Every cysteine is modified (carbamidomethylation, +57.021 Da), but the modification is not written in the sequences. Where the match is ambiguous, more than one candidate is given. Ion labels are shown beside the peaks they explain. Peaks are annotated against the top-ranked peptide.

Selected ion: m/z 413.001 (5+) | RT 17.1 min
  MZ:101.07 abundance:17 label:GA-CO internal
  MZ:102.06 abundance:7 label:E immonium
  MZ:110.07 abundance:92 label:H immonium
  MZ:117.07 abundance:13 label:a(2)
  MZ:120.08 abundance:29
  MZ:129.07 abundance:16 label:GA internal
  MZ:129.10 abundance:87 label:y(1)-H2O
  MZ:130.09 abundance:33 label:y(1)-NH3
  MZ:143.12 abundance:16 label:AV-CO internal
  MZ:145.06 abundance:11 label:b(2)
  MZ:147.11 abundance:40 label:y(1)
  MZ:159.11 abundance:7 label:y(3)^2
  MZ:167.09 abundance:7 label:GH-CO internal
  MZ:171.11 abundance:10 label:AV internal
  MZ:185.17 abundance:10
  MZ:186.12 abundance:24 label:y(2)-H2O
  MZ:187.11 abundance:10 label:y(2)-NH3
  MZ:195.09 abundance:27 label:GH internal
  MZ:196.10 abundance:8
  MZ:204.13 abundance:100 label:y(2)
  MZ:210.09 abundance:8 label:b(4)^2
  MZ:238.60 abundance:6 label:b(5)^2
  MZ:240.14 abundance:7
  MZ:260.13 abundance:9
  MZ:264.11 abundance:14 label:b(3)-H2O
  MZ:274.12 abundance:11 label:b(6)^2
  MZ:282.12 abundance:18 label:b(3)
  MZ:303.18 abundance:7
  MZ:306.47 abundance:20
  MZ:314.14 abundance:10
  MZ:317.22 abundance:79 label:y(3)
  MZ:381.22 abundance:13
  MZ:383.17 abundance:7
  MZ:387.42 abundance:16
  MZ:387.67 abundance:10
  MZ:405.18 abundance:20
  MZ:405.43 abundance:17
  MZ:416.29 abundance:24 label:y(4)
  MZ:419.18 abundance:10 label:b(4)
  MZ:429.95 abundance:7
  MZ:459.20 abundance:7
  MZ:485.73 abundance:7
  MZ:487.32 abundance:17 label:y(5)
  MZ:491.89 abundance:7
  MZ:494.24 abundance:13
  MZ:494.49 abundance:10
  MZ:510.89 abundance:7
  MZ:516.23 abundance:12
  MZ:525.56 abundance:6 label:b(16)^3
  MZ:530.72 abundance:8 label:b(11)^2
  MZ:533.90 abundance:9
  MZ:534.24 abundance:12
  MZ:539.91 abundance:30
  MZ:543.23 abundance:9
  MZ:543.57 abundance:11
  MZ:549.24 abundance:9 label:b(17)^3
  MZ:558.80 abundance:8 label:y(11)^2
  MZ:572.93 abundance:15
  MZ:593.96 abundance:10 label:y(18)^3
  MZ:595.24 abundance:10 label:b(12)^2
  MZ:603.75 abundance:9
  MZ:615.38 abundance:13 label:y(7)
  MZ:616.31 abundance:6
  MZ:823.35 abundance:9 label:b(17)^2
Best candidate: SGHHGASSSHDEKEGAAVLGK, probability 0.99
Mods: none; Elemental formula: C84H133N29O32; Calculated monoisotopic mass: 2059.9671 Da; Matched intensity: 69%; Bonds covered: 14 of 20; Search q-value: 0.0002; Order taken from the database: S1-G2, S7-H10, K13-E14, G15-A16

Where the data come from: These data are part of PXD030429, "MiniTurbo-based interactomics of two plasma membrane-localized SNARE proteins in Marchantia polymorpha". Sample organism: Marchantia polymorpha. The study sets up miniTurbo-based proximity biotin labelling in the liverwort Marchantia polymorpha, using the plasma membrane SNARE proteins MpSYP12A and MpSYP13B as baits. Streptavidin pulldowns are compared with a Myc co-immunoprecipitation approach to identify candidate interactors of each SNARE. Protease for the digest: trypsin. Instrument: Q Exactive (fragmentation by HCD).